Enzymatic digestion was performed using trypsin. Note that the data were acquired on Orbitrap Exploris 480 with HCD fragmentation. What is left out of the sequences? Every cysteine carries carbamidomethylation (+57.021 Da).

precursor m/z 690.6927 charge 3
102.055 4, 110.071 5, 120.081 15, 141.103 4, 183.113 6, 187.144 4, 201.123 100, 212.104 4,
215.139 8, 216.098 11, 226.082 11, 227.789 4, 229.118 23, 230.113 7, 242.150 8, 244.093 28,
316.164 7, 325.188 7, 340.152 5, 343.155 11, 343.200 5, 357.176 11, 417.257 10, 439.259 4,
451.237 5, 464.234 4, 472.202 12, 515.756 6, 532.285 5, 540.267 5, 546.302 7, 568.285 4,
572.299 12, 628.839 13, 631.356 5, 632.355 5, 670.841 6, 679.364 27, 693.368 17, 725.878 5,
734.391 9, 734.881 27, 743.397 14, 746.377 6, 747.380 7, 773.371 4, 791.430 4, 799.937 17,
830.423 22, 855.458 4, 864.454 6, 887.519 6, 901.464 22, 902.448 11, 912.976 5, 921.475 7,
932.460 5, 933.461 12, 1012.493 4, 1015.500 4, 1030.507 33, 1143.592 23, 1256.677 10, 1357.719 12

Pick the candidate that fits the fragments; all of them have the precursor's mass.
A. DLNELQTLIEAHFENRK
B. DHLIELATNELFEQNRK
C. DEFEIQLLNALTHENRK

Option A. Compare the matched b and y ions: 20 for A, 2 for B and 2 for C.

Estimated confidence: 0.99
What each peak is: 102.055 Imm-E, 110.071 Imm-H, 120.081 Imm-F, 187.144 int. TL-28, 201.123 a2, 212.104 int. QT-18, 215.139 int. TL, 216.098 int. NE-28, 226.082 int. NE-18, 229.118 b2, 230.113 int. QT, 242.150 int. LQ, 244.093 int. NE, 325.188 int. LQT-18, 343.200 int. LQT, 357.176 int. LNE, 417.257 y3, 451.237 y7^2+, 472.202 b4, 515.756 y8^2+, 546.302 y4, 572.299 y9^2+, 628.839 y10^2+, 679.364 y11^2+, 693.368 y5, 734.391 y12-18^2+, 734.881 y12-17^2+, 743.397 y12^2+, 791.430 y13-17^2+, 799.937 y13^2+, 830.423 y6, 855.458 y14-18^2+, 864.454 y14^2+, 901.464 y7, 912.976 y15-17^2+, 921.475 y15^2+, 1012.493 y8-18, 1030.507 y8, 1143.592 y9, 1256.677 y10, 1357.719 y11